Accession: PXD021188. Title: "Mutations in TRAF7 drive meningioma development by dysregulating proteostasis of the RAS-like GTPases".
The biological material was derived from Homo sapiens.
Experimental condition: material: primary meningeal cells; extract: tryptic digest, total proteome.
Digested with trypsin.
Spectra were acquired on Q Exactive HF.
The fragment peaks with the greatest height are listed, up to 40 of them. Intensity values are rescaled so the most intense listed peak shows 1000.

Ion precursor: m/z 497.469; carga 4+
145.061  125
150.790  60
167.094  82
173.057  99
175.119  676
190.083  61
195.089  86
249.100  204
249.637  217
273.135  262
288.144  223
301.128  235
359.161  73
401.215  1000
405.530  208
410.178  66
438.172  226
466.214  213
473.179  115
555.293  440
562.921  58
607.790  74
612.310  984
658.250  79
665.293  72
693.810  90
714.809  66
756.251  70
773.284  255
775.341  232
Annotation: y1 175.119; y3 401.215; y4 2+ 249.637; y5 555.293; y6 612.310; y11 2+ 607.790; y11 3+ 405.530; y12 2+ 665.293; y13 2+ 693.810; y14 2+ 775.341; y15 3+ 562.921; b2 173.057; b4 438.172; b6 658.250; b7 773.284; b7-NH3 756.251; a2 145.061; a4 410.178; internal HG-CO 167.094; internal HG 195.089; internal HY-CO 273.135; internal HY 301.128; internal DRHG 466.214; internal HYGD 473.179
Sequence: DGQHYGDDRHGHGGPPER
Chance of being right: 0.99
Modified residues: none
Formula: C81H115N31O29
Bond coverage: 11 of 17
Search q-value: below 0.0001
Protein match: Scaffold attachment factor B2 (SAFB2, Q14151)
Protein positions: 796-813
Species: Homo sapiens
Measured neutral mass: 1985.847 Da
Order not fixed by the main ion series: D1-G2, D8-H12, P16-E17